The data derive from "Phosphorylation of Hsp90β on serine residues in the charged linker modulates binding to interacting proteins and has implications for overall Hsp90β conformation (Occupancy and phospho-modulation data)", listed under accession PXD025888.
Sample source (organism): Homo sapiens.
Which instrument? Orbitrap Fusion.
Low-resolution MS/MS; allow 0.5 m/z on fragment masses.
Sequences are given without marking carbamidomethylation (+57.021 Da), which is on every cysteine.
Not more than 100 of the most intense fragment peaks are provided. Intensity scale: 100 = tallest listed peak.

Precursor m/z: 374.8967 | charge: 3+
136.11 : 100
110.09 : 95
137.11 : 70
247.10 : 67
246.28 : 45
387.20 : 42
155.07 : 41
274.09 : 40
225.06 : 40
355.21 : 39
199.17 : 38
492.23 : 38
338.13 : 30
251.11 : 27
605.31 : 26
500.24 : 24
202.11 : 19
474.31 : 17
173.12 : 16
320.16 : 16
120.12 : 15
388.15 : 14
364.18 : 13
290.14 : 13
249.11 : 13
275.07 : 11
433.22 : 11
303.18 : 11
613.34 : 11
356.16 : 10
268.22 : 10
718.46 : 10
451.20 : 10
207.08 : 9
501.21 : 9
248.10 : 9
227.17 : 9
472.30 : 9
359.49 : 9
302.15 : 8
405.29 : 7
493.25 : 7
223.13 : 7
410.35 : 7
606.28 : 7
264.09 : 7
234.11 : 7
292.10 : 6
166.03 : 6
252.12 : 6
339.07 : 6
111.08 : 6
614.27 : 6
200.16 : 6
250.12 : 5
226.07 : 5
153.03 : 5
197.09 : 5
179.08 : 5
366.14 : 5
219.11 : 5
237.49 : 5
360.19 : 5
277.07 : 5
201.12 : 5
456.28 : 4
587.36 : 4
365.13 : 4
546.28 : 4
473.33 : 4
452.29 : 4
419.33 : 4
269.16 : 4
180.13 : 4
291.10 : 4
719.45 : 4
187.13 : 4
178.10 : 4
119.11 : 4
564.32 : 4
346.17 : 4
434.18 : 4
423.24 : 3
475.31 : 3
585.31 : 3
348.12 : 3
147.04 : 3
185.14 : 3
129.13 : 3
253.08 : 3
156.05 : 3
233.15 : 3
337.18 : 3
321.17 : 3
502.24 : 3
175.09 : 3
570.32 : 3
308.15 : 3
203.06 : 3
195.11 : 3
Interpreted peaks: 155.07 (y1) | 268.22 (y2) | 355.21 (y3) | 492.23 (y4) | 247.10 (y4++) | 605.31 (y5) | 303.18 (y5++) | 718.46 (y6) | 292.10 (b2) | 405.29 (b3) | 338.13 (y3-NH3) | 274.09 (b2-H2O) | 387.20 (b3-H2O) | 500.24 (b4-H2O) | 613.34 (b5-H2O) | 110.09 (immonium H) | 136.11 (immonium Y) | 356.16 (y3 isotope) | 493.25 (y4 isotope) | 501.21 (b4-H2O isotope) | 606.28 (y5 isotope) | 719.45 (y6 isotope)
Top hit: QYLLLHSLK[+8.0142]
Confidence: 0.99
Backbone bonds with an ion: 7 of 8
Protein: Cullin-associated NEDD8-dissociated protein 1 (CAND1, Q86VP6)
Location: 906-914
Taxon: Homo sapiens
Measured neutral mass: 1121.668 Da